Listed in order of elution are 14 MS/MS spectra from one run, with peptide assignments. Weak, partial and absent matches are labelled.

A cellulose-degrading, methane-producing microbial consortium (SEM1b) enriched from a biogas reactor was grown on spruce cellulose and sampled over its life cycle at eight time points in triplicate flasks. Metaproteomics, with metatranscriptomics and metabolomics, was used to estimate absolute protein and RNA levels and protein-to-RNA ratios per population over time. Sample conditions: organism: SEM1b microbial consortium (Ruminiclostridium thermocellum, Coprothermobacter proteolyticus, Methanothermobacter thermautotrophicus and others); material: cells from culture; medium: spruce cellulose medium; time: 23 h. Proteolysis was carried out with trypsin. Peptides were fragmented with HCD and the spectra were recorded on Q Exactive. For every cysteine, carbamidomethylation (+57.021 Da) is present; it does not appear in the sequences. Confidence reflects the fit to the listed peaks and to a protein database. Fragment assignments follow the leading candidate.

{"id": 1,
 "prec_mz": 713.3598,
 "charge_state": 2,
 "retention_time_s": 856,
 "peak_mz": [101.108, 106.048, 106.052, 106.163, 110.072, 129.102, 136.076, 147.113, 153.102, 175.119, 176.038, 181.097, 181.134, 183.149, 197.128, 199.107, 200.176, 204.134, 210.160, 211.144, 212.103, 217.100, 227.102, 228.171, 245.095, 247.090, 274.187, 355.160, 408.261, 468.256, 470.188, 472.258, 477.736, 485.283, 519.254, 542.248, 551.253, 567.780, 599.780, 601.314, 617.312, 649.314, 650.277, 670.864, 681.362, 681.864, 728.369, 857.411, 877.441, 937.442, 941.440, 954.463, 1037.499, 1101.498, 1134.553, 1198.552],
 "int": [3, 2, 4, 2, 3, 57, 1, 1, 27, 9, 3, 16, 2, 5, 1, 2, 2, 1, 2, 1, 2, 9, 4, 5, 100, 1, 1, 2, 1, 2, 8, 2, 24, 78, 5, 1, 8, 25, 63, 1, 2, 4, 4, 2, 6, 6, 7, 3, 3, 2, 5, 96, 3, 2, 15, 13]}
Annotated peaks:
| m/z | ion |
|---|---|
| 175.119 | y1 |
| 274.187 | y2 |
| 485.283 | y4 |
| 728.369 | y6 |
| 857.411 | y7 |
| 954.463 | y8 |
| 477.736 | y8(2+) |
| 1101.498 | y9 |
| 551.253 | y9(2+) |
| 1198.552 | y10 |
| 599.780 | y10(2+) |
| 649.314 | y11(2+) |
| 228.171 | b2 |
| 472.258 | b4 |
| 941.440 | b8 |
| 468.256 | y4-NH3 |
| 937.442 | y8-NH3 |
| 1037.499 | y9-CH4SO |
| 519.254 | y9-CH4SO(2+) |
| 542.248 | y9-H2O(2+) |
| 1134.553 | y10-CH4SO |
| 567.780 | y10-CH4SO(2+) |
| 617.312 | y11-CH4SO(2+) |
| 210.160 | b2-H2O |
| 211.144 | b2-NH3 |
| 408.261 | b4-CH4SO |
| 877.441 | b8-CH4SO |
| 101.108 | a1 |
| 200.176 | a2 |
| 681.362 | prec-CH4SO(2+) |
| 197.128 | internal VP |
| 199.107 | internal PE-CO |
| 212.103 | internal PN |
| 217.100 | internal PM[Oxidation]-CO |
| 227.102 | internal PE |
| 245.095 | internal PM[Oxidation] |
| 355.160 | internal PEQ |
| 470.188 | internal PEQD |
| 681.864 | prec-CH4SO(2+) M+1 |
Rank 1: KVPM[Oxidation]PEQDPNVR
ID confidence: 99%
Modifications: oxidation on M4; Explained intensity: 80%; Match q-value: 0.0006; Protein: Glutamate synthase (NADPH), homotetrameric (Cthe_0372, A3DCD1); Organism: Acetivibrio thermocellus

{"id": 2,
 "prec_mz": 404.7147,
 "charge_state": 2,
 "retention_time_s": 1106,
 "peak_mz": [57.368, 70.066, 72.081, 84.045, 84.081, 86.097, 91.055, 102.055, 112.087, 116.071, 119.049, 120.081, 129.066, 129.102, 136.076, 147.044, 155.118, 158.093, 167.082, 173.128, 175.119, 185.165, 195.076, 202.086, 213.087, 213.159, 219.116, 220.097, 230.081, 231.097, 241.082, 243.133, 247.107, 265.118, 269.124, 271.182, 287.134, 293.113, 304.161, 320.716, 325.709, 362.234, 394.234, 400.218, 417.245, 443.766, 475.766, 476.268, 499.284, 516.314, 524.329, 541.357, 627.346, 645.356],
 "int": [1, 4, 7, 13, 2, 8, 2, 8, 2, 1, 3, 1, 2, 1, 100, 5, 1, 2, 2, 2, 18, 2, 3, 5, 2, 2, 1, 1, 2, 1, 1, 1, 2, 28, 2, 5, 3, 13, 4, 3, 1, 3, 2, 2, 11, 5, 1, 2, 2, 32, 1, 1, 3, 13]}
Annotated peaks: none
Rank 1: none found

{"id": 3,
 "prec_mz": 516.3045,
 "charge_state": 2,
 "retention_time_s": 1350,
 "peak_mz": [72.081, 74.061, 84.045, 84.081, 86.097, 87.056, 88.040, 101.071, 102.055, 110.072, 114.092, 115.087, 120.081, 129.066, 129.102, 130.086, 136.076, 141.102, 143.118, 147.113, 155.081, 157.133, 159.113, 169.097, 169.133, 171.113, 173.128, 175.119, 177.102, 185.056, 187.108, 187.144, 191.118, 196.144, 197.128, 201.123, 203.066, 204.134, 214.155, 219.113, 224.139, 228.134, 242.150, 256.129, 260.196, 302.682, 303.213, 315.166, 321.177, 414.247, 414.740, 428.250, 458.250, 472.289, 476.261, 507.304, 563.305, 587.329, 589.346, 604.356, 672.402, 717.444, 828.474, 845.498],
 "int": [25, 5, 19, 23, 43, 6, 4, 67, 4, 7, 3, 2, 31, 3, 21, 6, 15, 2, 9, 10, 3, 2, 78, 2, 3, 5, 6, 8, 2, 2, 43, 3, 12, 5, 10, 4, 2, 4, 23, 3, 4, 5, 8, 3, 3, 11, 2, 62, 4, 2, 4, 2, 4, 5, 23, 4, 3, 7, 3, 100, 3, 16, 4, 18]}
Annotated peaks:
| m/z | ion |
|---|---|
| 147.113 | y1 |
| 303.213 | y2 |
| 507.304 | y4 |
| 604.356 | y5 |
| 302.682 | y5(2+) |
| 717.444 | y6 |
| 845.498 | y7 |
| 187.108 | b2 |
| 315.166 | b3 |
| 428.250 | b4 |
| 129.102 | y1-H2O |
| 130.086 | y1-NH3 |
| 587.329 | y5-NH3 |
| 828.474 | y7-NH3 |
| 414.740 | y7-NH3(2+) |
| 169.097 | b2-H2O |
| 159.113 | a2 |
| 155.081 | internal PG |
| 214.155 | internal QI-CO |
| 228.134 | internal VQ |
| 242.150 | internal QI |
| 458.250 | internal PGFR |
| 72.081 | V immonium |
| 84.045 | Q-NH3 immonium |
| 84.081 | K-NH3 immonium |
| 86.097 | L/I immonium |
| 101.071 | Q immonium |
| 120.081 | F immonium |
Rank 1: SVQIPGFRK
ID confidence: 95%
Modifications: none; Explained intensity: 78%; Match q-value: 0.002; Protein: Trigger factor (tig, B5Y8Q5); Organism: Coprothermobacter proteolyticus

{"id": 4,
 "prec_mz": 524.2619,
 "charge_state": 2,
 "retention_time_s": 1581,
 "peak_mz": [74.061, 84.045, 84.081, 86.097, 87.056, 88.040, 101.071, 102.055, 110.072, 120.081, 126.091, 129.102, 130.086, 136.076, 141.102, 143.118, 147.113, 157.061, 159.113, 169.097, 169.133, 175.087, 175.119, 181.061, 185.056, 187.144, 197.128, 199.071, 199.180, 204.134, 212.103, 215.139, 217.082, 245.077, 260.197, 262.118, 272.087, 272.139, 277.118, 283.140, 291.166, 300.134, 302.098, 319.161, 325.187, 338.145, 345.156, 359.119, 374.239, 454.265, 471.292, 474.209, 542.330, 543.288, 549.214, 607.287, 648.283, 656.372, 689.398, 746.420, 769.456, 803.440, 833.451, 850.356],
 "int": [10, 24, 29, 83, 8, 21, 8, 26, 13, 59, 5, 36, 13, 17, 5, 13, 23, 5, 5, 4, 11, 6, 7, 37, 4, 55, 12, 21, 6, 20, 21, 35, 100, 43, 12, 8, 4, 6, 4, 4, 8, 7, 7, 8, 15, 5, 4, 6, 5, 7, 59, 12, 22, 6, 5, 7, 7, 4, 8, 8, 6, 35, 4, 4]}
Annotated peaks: none
Rank 1: not identified

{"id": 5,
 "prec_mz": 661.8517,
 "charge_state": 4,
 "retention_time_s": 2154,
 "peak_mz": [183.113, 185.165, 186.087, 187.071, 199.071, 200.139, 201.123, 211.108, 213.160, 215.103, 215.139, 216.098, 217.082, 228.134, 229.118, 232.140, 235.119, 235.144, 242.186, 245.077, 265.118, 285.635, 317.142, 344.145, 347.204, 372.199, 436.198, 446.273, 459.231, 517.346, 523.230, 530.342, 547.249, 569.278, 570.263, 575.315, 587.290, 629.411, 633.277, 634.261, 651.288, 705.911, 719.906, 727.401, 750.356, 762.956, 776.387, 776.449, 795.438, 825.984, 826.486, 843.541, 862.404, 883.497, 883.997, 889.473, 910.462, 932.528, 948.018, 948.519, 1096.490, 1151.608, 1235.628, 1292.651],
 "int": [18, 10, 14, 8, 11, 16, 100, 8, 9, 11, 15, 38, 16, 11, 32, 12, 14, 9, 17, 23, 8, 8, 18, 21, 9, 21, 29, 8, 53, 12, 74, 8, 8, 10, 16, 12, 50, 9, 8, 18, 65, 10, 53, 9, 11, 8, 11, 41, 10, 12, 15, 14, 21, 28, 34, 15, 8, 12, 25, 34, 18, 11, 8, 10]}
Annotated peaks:
| m/z | ion |
|---|---|
| 232.140 | y2 |
| 436.198 | y4 |
| 523.230 | y5 |
| 651.288 | y6 |
| 750.356 | y7 |
| 547.249 | y10(2+) |
| 242.186 | b2 |
| 727.401 | b6 |
| 719.906 | b12(2+) |
| 776.449 | b13(2+) |
| 825.984 | b14(2+) |
| 883.497 | b15(2+) |
| 948.018 | b16(2+) |
| 1235.628 | b22(2+) |
| 372.199 | y4-CH4SO |
| 459.231 | y5-CH4SO |
| 587.290 | y6-CH4SO |
| 633.277 | y6-H2O |
| 634.261 | y6-NH3 |
| 317.142 | y6-H2O(2+) |
| 344.145 | internal VDE |
| 826.486 | b14(2+) M+1 |
| 883.997 | b15(2+) M+1 |
| 948.519 | b16(2+) M+1 |
Rank 1: LKQELDKHGIYLIVDEVQSGM[Oxidation]GR
ID confidence: 99%
Modifications: oxidation on M21; Explained intensity: 52%; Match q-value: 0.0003; Protein: 4-aminobutyrate aminotransferase (COPRO5265_1072, B5Y9D6); Organism: Coprothermobacter proteolyticus

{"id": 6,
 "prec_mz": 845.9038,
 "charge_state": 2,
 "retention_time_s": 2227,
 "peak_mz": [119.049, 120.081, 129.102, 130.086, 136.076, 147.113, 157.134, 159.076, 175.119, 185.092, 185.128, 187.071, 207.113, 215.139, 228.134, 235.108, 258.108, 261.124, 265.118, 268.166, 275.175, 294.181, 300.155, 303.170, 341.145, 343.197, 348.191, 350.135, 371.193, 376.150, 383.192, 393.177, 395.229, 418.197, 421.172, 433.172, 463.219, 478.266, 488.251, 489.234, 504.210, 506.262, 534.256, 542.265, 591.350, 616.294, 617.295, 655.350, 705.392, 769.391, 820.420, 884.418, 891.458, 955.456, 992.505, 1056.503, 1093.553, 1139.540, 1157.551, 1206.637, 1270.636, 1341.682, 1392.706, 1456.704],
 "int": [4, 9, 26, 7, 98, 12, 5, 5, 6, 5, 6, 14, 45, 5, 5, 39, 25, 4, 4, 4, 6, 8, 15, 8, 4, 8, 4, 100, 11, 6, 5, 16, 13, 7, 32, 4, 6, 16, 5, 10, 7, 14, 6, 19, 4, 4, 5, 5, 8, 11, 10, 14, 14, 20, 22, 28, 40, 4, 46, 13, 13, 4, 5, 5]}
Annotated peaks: none
Rank 1: unknown

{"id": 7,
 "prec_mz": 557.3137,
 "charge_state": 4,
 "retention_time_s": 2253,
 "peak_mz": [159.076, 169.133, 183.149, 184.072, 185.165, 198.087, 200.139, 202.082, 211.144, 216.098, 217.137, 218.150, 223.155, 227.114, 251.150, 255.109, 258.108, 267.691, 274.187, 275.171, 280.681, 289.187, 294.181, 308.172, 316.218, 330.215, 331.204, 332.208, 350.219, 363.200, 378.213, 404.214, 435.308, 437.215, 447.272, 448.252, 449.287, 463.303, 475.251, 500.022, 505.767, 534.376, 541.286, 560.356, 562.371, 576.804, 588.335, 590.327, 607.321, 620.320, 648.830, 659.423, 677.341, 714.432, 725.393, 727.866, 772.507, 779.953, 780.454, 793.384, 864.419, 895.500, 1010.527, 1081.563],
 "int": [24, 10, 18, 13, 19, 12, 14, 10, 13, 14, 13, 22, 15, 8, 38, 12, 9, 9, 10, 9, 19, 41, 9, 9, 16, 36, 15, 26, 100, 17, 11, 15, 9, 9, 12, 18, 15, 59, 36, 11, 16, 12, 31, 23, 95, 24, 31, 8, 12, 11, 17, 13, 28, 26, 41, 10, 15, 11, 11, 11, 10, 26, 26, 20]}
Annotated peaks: none
Rank 1: unknown

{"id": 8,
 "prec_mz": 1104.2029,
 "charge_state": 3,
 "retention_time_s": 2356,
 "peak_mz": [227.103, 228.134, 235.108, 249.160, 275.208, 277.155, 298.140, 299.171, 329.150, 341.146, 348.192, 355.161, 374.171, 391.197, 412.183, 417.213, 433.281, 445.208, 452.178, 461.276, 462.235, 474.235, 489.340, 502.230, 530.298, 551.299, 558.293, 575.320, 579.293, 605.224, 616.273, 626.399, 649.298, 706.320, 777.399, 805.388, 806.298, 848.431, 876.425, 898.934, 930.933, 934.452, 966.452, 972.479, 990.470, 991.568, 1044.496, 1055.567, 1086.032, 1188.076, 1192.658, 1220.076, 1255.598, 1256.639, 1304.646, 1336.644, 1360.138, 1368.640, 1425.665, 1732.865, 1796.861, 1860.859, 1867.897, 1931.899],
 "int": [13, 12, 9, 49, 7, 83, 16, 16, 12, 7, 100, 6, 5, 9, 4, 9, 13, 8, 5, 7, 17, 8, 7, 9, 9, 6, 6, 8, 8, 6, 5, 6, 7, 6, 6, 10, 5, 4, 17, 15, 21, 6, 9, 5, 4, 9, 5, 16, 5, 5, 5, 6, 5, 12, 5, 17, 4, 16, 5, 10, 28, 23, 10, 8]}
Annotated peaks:
| m/z | ion |
|---|---|
| 275.208 | y2 |
| 489.340 | y4 |
| 626.399 | y5 |
| 1055.567 | y9 |
| 1256.639 | y11 |
| 1860.859 | y17 |
| 930.933 | y17(2+) |
| 1931.899 | y18 |
| 966.452 | y18(2+) |
| 1044.496 | y20(2+) |
| 1220.076 | y23(2+) |
| 1255.598 | y24(2+) |
| 1368.640 | y26(2+) |
| 1425.665 | y27(2+) |
| 277.155 | b2 |
| 348.192 | b3 |
| 461.276 | b4 |
| 575.320 | b5 |
| 991.568 | y9-CH4SO |
| 1796.861 | y17-CH4SO |
| 898.934 | y17-CH4SO(2+) |
| 1867.897 | y18-CH4SO |
| 934.452 | y18-CH4SO(2+) |
| 1188.076 | y23-CH4SO(2+) |
| 1336.644 | y26-CH4SO(2+) |
| 1360.138 | y26-NH3(2+) |
| 558.293 | b5-NH3 |
| 249.160 | a2 |
| 433.281 | a4 |
| 227.103 | internal PE |
| 228.134 | internal IN |
| 235.108 | internal YA |
| 298.140 | internal PEA |
| 299.171 | internal AIN |
| 341.146 | internal NPE |
| 355.161 | internal PEAG |
| 412.183 | internal NPEA |
| 462.235 | internal YAIN |
| 502.230 | internal PEAGF |
| 605.224 | internal PGTSM[Oxidation]D |
| 649.298 | internal PEAGFF |
Rank 1: LYAINPEAGFFGVAPGTSM[Oxidation]DSNPNAM[Oxidation]HTIKK
ID confidence: 90%
Modifications: oxidation on M19 and oxidation on M26; Explained intensity: 79%; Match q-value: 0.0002; Protein: Phosphoenolpyruvate carboxykinase [GTP] (pckG, A3DJE3); Organism: Acetivibrio thermocellus

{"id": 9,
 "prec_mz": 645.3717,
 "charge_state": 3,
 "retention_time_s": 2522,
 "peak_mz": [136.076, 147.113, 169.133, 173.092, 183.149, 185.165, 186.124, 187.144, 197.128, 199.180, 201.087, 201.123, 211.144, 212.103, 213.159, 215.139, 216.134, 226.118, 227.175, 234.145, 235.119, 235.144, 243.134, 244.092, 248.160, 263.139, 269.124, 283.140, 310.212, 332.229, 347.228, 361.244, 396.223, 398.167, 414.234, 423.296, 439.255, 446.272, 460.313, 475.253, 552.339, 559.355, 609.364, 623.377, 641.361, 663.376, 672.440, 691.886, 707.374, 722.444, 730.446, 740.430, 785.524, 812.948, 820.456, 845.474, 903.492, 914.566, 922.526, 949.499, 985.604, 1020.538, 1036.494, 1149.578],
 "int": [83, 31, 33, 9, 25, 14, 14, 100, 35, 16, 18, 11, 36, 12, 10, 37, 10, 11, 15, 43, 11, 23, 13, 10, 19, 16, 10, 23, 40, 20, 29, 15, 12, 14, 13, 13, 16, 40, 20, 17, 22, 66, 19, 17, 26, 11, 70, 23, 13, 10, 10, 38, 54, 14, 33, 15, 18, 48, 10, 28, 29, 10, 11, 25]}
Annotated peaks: none
Rank 1: none found

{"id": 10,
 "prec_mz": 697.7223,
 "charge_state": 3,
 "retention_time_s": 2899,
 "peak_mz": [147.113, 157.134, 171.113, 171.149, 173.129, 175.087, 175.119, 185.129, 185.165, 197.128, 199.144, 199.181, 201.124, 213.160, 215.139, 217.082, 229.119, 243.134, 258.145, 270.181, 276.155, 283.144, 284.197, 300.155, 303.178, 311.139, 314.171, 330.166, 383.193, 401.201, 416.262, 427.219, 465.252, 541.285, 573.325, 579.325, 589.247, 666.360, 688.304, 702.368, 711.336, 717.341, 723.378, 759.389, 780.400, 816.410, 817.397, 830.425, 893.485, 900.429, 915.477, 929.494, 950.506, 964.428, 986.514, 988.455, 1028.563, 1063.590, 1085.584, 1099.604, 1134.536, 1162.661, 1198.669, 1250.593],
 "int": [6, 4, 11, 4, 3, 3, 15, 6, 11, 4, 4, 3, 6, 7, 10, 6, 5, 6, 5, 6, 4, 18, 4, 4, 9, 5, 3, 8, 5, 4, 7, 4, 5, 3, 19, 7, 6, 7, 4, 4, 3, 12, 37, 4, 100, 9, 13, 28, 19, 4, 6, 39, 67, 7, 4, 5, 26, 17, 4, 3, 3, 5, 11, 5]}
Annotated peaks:
| m/z | ion |
|---|---|
| 175.119 | y1 |
| 303.178 | y3 |
| 416.262 | y4 |
| 579.325 | y5 |
| 666.360 | y6 |
| 723.378 | y7 |
| 780.400 | y8 |
| 893.485 | y9 |
| 950.506 | y10 |
| 1063.590 | y11 |
| 1162.661 | y12 |
| 717.341 | b7 |
| 830.425 | b8 |
| 929.494 | b9 |
| 465.252 | b9(2+) |
| 1028.563 | b10 |
| 1198.669 | b12 |
| 573.325 | y12-NH3(2+) |
| 427.219 | b4-NH3 |
| 157.134 | internal AL-CO |
| 171.113 | internal IG |
| 171.149 | internal VV-CO |
| 185.129 | internal AL |
| 185.165 | internal LV-CO |
| 199.144 | internal VV |
| 213.160 | internal LV |
| 270.181 | internal VIG |
| 284.197 | internal ALV |
| 300.155 | internal DAL |
Rank 1: IKSDSDALVVIGIGGSYLGAR
ID confidence: 99%
Modifications: none; Explained intensity: 72%; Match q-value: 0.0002; Protein: Glucose-6-phosphate isomerase (pgi, A3DBX9); Organism: Acetivibrio thermocellus

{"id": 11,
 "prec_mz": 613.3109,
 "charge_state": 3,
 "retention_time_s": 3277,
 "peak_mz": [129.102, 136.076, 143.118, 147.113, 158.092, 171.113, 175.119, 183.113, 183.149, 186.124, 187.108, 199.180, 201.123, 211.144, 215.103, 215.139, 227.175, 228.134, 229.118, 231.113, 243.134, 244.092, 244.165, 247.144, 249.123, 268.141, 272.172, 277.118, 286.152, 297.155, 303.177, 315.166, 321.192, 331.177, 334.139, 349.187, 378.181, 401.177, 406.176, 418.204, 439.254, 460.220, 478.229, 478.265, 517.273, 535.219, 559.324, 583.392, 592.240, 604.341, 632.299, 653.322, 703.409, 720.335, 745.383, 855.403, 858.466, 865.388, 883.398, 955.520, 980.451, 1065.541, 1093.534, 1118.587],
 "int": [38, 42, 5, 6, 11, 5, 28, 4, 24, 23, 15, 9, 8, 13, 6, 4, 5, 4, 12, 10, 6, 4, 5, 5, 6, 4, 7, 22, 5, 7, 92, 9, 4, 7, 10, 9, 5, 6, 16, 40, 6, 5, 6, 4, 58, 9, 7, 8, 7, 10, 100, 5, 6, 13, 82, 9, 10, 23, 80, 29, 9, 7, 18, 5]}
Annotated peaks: none
Rank 1: unassigned

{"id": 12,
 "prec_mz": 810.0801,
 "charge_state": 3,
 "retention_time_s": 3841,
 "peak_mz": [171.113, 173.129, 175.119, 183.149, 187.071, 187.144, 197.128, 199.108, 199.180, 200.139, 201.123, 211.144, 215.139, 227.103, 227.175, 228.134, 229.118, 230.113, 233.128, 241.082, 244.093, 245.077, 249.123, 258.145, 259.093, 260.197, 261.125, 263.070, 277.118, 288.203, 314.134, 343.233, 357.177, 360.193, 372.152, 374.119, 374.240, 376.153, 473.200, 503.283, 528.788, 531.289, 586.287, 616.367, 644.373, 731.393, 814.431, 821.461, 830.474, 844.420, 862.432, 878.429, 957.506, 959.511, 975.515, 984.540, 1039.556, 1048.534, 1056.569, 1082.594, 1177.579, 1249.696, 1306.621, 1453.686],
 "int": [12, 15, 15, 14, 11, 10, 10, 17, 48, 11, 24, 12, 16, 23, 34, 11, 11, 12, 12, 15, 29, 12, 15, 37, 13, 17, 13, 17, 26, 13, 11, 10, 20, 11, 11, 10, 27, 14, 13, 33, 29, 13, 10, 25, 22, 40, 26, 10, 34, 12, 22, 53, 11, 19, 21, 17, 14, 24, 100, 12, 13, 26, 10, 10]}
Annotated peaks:
| m/z | ion |
|---|---|
| 260.197 | y2 |
| 374.240 | y3 |
| 503.283 | y4 |
| 616.367 | y5 |
| 731.393 | y6 |
| 878.429 | y7 |
| 1048.534 | y9 |
| 1177.579 | y10 |
| 1306.621 | y11 |
| 1453.686 | y12 |
| 227.175 | b2 |
| 862.432 | b7 |
| 975.515 | b8 |
| 814.431 | y7-CH4SO |
| 984.540 | y9-CH4SO |
| 844.420 | b7-H2O |
| 957.506 | b8-H2O |
| 199.180 | a2 |
| 357.177 | internal DQI |
| 372.152 | internal QDQ |
| 376.153 | internal IM[Oxidation]D |
| 473.200 | internal TQDQ |
Rank 1: LLYTQDQIFEEGIM[Oxidation]DIENIK
ID confidence: 90%
Modifications: oxidation on M14; Explained intensity: 40%; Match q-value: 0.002; Protein: Histone deacetylase superfamily (TEPIRE1_0756, F4LWI2); Organism: Tepidanaerobacter acetatoxydans

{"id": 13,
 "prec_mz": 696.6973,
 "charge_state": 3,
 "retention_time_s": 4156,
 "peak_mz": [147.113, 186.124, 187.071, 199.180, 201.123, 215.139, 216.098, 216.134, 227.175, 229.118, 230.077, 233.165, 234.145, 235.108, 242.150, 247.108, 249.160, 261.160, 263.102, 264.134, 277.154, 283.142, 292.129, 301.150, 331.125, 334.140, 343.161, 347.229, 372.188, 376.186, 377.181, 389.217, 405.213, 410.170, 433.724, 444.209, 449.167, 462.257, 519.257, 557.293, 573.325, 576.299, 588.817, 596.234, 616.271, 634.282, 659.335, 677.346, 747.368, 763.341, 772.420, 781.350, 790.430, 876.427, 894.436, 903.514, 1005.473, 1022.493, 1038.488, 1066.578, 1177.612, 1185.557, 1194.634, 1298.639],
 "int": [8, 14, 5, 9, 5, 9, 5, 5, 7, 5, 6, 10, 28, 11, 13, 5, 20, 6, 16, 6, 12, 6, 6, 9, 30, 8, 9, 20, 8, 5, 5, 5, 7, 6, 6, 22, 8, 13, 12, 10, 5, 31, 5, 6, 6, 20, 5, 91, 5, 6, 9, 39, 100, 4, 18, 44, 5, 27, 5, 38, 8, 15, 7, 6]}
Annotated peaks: none
Rank 1: no peptide assigned

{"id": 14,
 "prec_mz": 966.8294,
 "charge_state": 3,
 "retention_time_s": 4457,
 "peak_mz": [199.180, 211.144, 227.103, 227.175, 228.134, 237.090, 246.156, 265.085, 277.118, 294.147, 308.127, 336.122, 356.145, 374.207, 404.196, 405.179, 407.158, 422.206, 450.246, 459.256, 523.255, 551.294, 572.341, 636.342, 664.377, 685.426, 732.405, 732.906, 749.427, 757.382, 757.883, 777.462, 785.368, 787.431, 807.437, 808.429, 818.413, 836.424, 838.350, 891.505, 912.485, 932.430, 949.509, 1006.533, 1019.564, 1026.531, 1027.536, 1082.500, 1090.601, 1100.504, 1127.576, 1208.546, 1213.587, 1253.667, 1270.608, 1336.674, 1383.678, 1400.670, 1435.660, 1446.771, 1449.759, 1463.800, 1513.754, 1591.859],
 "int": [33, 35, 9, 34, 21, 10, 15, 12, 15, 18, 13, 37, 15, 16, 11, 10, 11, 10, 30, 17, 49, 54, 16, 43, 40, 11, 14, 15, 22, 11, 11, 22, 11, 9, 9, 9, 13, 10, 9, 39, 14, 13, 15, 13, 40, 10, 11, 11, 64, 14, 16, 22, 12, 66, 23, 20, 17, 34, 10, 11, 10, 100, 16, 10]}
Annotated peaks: none
Rank 1: not identified